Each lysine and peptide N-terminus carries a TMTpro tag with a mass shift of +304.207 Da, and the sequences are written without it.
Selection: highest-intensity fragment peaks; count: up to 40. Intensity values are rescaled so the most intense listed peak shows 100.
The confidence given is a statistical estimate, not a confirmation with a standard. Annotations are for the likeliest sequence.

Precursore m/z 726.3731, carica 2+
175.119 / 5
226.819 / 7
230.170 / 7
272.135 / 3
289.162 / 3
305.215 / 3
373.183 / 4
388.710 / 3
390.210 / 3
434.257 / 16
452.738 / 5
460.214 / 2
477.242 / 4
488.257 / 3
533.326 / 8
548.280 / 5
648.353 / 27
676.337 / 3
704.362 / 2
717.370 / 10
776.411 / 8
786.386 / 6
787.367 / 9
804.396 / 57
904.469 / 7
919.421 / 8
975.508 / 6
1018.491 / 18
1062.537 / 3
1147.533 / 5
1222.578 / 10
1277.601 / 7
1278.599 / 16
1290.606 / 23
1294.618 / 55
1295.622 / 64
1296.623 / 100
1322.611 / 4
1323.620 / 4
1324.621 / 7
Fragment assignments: 175.119 y1, 289.162 y3, 390.210 y4, 477.242 y5, 548.280 y6, 676.337 y7, 804.396 y8, 919.421 y9, 460.214 y9^2, 1018.491 y10, 434.257 b1, 533.326 b2, 648.353 b3, 776.411 b4, 904.469 b5, 975.508 b6, 1062.537 b7, 272.135 y3-17, 373.183 y4-17, 786.386 y8-18, 787.367 y8-17, 717.370 precursor-18^2, 305.215 tag ion
Suggested sequence: EVDQQASTGGR - 0.99
Molecular formula: C52[13C]7H99N17[15N]2O23; Monoisotopic mass: 1450.7337 Da; Measured neutral mass: 1450.732 Da

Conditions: The protease here was trypsin. Mass spectrometer used: Orbitrap Fusion Lumos.